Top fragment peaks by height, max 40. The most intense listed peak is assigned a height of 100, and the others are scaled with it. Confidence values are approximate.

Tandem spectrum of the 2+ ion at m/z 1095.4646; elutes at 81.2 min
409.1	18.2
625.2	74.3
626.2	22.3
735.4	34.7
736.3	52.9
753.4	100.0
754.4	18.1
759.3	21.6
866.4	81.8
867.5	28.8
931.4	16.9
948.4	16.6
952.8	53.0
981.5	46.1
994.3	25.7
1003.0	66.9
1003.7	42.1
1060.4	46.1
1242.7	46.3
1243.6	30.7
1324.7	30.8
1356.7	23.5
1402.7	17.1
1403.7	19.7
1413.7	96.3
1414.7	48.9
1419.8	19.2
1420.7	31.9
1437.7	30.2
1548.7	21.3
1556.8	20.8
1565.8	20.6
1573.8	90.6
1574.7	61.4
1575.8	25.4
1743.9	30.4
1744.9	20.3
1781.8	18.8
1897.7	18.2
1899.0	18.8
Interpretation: GQTC[+57.0215]GLC[+57.0215]GNFNDIQTDDFK
Probability: 0.99
Modifications: carbamidomethylation on C4 and carbamidomethylation on C7
Calculated mass: 2188.9154 Da
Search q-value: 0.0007
Protein match: VWFD domain-containing protein (MUC5ACL, A0A8V0ZTK4)
Protein positions: 516-534
Protein's organism: Gallus gallus
Precursor neutral mass: 2188.915 Da
Order not shown by the fragments: G1-Q2, G5-L6, F10-N11, T15-D16, D17-K19
Annotated peaks: 409.1 = y3, 625.2 = y5, 626.2 = y5 M+1, 735.4 = y6-H2O, 753.4 = y6, 754.4 = y6 M+1, 759.3 = b7-H2O, 866.4 = y7, 867.5 = y7 M+1, 931.4 = b9-NH3, 948.4 = b9, 952.8 = y16(2+), 981.5 = y8, 1003.0 = y17(2+), 1242.7 = y10, 1243.6 = y10 M+1, 1324.7 = b12, 1356.7 = y11, 1413.7 = y12, 1414.7 = y12 M+1, 1419.8 = b13-H2O, 1437.7 = b13, 1548.7 = b14-NH3, 1556.8 = y13-NH3, 1565.8 = b14, 1573.8 = y13, 1574.7 = y13 M+1, 1743.9 = y15, 1744.9 = y15 M+1, 1781.8 = b16

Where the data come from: Organism of origin: Gallus gallus. The study asks how the proteome of the hen egg vitelline membrane changes during 28 days of egg storage at 4 °C and at 20 °C. Membranes from freshly laid eggs and from stored eggs were pooled (six pools of four eggs per condition) and analysed by label-free GeLC-MS/MS in technical triplicate. Sample details: strain: Lohmann Tradition laying hens; material: egg vitelline membrane; time: 28 days storage; treatment: storage at 20 °C. Proteins were cut into peptides with trypsin. These spectra were measured on LTQ Orbitrap Velos. Fragment masses are of low resolution, good to about 0.5 m/z.